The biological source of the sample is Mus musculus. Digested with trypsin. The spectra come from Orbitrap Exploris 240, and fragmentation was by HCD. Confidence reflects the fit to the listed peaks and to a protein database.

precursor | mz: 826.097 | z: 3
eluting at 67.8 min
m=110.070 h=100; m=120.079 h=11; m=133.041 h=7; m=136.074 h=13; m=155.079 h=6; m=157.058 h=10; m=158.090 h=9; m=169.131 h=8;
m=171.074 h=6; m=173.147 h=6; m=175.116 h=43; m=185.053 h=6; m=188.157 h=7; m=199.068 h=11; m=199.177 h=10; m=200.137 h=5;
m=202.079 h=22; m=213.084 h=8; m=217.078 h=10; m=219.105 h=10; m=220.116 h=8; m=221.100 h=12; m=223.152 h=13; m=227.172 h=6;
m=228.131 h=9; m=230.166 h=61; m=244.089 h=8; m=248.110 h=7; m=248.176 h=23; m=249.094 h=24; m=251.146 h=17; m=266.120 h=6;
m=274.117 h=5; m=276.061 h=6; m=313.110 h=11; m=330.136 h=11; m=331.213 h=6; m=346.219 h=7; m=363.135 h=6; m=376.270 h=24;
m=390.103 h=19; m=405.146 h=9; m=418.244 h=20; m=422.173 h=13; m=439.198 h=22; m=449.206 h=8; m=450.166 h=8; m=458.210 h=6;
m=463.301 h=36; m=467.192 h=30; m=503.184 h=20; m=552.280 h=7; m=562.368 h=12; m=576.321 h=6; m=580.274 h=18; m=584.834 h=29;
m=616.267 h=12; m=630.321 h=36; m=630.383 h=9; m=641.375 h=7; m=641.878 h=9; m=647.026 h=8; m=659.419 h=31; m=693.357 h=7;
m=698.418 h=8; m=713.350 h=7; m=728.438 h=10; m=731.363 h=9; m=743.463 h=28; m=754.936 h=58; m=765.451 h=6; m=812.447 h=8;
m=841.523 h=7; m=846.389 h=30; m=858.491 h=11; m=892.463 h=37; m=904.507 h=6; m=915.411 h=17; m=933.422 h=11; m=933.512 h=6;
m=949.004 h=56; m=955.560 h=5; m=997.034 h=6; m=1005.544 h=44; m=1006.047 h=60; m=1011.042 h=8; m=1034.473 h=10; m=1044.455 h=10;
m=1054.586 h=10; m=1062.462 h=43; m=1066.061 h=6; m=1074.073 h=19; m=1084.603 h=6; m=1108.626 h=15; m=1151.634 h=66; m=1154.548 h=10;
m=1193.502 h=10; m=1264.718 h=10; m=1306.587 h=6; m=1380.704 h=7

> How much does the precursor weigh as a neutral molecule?
2475.269 Da, found by subtracting 1.00728 from the m/z and multiplying the difference by 3.

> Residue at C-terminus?
Arginine (R).

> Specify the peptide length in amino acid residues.
The peptide has 21 residues.

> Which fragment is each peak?
* 175.116 = y1 +R
* 630.383 = y5
* 743.463 = y6 +L
* 858.491 = y7 +D
* 584.834 = y10^2 +PGR
* 641.375 = y11^2 +L
* 754.936 = y13^2 +NL
* 812.447 = y14^2 +D
* 892.463 = y15^2 +C(cam)
* 949.004 = y16^2 +I
* 1005.544 = y17^2 +L
* 1074.073 = y18^2 +H
* 202.079 = b2 +SN
* 330.136 = b3 +Q
* 467.192 = b4 +H
* 580.274 = b5 +L
* 693.357 = b6 +I
* 158.090 = y1-17
* 1054.586 = y9-17
* 1151.634 = y10-17
* 576.321 = y10-17^2
* 1264.718 = y11-17
* 997.034 = y17-17^2
* 185.053 = b2-17
* 313.110 = b3-17
* 450.166 = b4-17
* 439.198 = a4
* 552.280 = a5
* 155.079 = internal PG
* 199.177 = internal LI-28
* 200.137 = internal NL-28
* 223.152 = internal HL-28
* 227.172 = internal LI
* 228.131 = internal NL
* 251.146 = internal HL
* 266.120 = internal QH
* 274.117 = internal IC(cam)
* 276.061 = internal C(cam)D
* 390.103 = internal C(cam)DN
* 503.184 = internal IC(cam)DN
* 110.070 = H immonium
* 133.041 = C(cam) immonium
* 641.878 = y11^2+i
* 1006.047 = y17^2+i

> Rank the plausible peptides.
SNQHLIC(cam)DNLLPGRDLLLQTR
Estimated probability: 99%

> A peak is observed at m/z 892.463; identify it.
Ion: y15^2. m/z: 892.463. Corresponds to the last 15 residues (CDNLLPGRDLLLQTR), charge 2+.